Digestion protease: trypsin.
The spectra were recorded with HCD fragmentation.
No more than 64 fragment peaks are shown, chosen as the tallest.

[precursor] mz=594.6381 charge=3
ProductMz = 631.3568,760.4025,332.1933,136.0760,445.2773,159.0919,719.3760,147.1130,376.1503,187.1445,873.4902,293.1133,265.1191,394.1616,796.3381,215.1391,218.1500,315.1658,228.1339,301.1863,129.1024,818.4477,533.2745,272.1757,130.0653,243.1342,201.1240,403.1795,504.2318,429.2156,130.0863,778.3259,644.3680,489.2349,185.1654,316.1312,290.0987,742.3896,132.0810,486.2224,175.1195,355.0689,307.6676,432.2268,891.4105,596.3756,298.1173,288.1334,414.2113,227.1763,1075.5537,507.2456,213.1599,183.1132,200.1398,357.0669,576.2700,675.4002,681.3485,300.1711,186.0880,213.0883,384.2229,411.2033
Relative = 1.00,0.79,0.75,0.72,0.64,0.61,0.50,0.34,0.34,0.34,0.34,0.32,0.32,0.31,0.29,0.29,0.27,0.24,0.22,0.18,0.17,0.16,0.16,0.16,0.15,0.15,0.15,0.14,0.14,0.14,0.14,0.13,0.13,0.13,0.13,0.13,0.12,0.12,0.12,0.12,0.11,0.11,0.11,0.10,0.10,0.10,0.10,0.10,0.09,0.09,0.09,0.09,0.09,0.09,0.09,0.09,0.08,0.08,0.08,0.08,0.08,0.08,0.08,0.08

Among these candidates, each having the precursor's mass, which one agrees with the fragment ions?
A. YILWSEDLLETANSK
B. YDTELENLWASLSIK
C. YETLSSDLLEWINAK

YETLSSDLLEWINAK, listed as C.

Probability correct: 0.99
Fragment annotation:
* 147.1130 = y1
* 218.1500 = y2
* 332.1933 = y3
* 445.2773 = y4
* 631.3568 = y5
* 760.4025 = y6
* 873.4902 = y7
* 293.1133 = b2
* 394.1616 = b3
* 507.2456 = b4
* 796.3381 = b7
* 129.1024 = y1-H2O
* 130.0863 = y1-NH3
* 200.1398 = y2-H2O
* 201.1240 = y2-NH3
* 315.1658 = y3-NH3
* 307.6676 = y5-NH3²⁺
* 742.3896 = y6-H2O
* 376.1503 = b3-H2O
* 489.2349 = b4-H2O
* 576.2700 = b5-H2O
* 778.3259 = b7-H2O
* 891.4105 = b8-H2O
* 265.1191 = a2
* 186.0880 = internal NA
* 187.1445 = internal TL-CO
* 215.1391 = internal TL
* 227.1763 = internal LL
* 228.1339 = internal IN
* 243.1342 = internal LE
* 272.1757 = internal WI-CO
* 288.1334 = internal EW-CO
* 290.0987 = internal SSD
* 298.1173 = internal EW-H2O
* 300.1711 = internal WI
* 316.1312 = internal EW
* 411.2033 = internal LEW-H2O
* 414.2113 = internal WIN
* 429.2156 = internal LEW
* 136.0760 = imm(Y)
* 159.0919 = imm(W)